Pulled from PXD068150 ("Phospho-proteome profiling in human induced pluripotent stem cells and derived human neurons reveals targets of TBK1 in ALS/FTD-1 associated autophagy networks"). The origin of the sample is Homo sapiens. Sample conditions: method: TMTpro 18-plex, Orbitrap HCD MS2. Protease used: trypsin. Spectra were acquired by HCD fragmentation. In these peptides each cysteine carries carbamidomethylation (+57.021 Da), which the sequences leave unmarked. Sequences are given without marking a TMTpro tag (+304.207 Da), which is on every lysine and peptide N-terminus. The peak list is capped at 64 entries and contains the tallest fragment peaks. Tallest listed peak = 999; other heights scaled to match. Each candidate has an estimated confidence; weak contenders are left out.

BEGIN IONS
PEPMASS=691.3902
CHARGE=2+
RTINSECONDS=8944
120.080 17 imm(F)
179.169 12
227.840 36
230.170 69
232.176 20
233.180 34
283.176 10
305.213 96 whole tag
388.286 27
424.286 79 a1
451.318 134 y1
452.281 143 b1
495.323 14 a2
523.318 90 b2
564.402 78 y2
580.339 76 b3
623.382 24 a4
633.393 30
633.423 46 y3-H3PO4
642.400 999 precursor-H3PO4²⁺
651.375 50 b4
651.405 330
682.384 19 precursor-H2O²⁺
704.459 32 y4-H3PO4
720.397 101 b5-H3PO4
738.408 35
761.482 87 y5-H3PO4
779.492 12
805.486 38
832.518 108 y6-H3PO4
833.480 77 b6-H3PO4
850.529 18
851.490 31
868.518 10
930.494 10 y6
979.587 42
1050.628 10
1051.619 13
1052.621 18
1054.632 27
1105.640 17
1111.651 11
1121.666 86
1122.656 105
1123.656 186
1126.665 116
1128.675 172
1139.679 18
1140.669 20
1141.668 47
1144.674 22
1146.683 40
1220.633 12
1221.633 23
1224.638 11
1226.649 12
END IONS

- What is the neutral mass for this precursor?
  1380.766 Da, i.e. (m/z − 1.00728) × 2.

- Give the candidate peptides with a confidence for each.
  FAGAS[Phospho]IK (confidence 99%)

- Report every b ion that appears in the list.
  b1, b2, b3 and b4.

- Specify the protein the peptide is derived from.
  Insulin-like growth factor 2 mRNA-binding protein 2 (IGF2BP2, Q9Y6M1), residues 456 to 462; number of other genes with the same peptide: 1.